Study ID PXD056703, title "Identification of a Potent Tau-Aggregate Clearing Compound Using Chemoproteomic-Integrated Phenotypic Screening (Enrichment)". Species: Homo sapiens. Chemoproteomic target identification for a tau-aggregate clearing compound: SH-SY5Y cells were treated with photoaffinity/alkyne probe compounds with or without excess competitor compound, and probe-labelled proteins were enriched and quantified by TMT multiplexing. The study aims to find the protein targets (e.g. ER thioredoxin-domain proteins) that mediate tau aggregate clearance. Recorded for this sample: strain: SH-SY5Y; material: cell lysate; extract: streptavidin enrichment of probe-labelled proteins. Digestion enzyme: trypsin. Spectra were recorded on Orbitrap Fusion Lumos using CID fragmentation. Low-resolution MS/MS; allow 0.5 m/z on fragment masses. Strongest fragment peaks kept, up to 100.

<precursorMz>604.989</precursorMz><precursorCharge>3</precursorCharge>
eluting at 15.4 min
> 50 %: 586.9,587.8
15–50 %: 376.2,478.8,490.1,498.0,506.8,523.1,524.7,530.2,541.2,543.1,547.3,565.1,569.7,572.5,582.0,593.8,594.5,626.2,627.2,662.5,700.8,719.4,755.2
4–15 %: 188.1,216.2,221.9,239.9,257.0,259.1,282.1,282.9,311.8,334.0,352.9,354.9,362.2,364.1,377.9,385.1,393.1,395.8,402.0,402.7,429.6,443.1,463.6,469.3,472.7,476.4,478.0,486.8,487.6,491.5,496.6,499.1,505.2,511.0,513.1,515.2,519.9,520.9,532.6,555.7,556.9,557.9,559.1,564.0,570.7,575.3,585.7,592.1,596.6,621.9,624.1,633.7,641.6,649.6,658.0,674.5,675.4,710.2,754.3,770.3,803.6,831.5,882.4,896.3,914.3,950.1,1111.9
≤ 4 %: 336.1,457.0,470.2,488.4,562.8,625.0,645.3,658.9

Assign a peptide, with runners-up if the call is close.
QQQLQQQQQQGNK[TMT6plex]
Chance of being right: 99%
Could also be: nothing close

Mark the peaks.
257.0 → b2
376.2 → y1
385.1 → b3
490.1 → y2
496.6 → b8-18(2+)
498.0 → b4
530.2 → y7(2+) or y3-17
547.3 → y3
569.7 → b9(2+)
594.5 → y8(2+)
626.2 → b5
633.7 → b10(2+)
662.5 → b11(2+)
675.4 → y4
719.4 → b12(2+)
754.3 → b6
803.6 → y5
882.4 → b7

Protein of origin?
Microtubule cross-linking factor 3 (MTCL3, Q5TF21), residues 72 to 84.

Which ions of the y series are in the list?
y1, y2, y3, y4, y5 and y8.

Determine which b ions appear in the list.
b2, b3, b4, b5, b6, b7, b9, b10, b11 and b12.

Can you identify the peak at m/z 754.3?
The ion b6 gives the peak at m/z 754.3; it corresponds to the first 6 residues (QQQLQQ), charge 1+.